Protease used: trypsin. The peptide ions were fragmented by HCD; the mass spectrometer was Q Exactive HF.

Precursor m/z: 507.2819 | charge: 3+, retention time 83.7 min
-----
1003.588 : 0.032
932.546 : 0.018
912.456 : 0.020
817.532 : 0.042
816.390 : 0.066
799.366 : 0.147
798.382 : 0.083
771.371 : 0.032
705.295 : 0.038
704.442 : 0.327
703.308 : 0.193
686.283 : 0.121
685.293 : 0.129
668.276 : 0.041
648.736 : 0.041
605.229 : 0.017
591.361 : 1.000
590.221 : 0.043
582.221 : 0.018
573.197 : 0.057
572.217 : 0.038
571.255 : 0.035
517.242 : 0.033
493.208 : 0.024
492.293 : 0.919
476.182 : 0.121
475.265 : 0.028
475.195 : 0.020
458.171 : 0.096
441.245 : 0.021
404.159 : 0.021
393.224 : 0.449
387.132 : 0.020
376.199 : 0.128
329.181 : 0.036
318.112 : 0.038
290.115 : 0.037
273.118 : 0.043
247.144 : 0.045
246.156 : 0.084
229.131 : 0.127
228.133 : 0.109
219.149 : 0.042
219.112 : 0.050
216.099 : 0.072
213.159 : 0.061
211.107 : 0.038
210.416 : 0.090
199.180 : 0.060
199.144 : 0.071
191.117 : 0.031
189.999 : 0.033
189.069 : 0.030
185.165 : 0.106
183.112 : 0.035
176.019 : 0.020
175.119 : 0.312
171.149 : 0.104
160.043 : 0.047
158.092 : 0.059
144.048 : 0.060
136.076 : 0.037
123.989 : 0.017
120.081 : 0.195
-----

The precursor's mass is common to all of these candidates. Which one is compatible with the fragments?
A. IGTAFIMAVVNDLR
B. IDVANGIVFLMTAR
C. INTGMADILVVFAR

C fits best.

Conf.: 99%
Fragment annotation: 120.081 -> F immonium | 158.092 -> y1-NH3 | 171.149 -> internal VV-CO | 175.119 -> y1 | 185.165 -> internal LV-CO | 189.069 -> internal GM | 191.117 -> internal FA-CO | 199.144 -> internal VV | 211.107 -> b2-NH3 | 213.159 -> internal LV | 216.099 -> internal NT | 219.112 -> internal FA | 219.149 -> internal VF-CO | 228.133 -> b2 | 229.131 -> y2-NH3 | 246.156 -> y2 | 247.144 -> internal VF | 273.118 -> internal NTG | 290.115 -> internal TGM | 318.112 -> internal MAD | 329.181 -> b3 | 376.199 -> y3-NH3 | 393.224 -> y3 | 404.159 -> internal NTGM | 475.265 -> y4-NH3 | 492.293 -> y4 | 517.242 -> b5 | 571.255 -> b6-NH3 | 591.361 -> y5 | 685.293 -> b7-H2O | 686.283 -> b7-NH3 | 703.308 -> b7 | 704.442 -> y6 | 798.382 -> b8-H2O | 799.366 -> b8-NH3 | 816.390 -> b8 | 817.532 -> y7 | 912.456 -> b9-NH3 | 932.546 -> y8 | 1003.588 -> y9